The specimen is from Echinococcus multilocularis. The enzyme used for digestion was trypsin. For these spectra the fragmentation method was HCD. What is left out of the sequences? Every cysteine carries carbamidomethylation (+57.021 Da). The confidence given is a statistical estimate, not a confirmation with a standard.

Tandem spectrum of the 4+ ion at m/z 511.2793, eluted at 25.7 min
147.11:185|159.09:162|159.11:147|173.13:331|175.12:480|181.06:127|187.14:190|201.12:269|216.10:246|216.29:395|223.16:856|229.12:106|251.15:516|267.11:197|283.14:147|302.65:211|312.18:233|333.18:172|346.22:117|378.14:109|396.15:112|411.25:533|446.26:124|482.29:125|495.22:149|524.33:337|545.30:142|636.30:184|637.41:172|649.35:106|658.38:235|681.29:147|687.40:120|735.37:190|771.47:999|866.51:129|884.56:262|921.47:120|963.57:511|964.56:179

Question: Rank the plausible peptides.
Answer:
  VEEHWVNGKPTQLLVHR: 0.99

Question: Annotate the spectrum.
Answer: 175.12 -> y1, 312.18 -> y2, 411.25 -> y3, 524.33 -> y4, 637.41 -> y5, 866.51 -> y7, 963.57 -> y8, 482.29 -> y8 2+, 229.12 -> b2, 495.22 -> b4, 201.12 -> a2, 378.14 -> int EEH-H2O, 396.15 -> int EEH, 159.09 -> W immonium
Likely co-fragmented peptide: HIILLAEGR (2+, m/z 511.31): 251.15 -> b2, 545.30 -> y5, 658.38 -> y6, 771.47 -> y7, 884.56 -> y8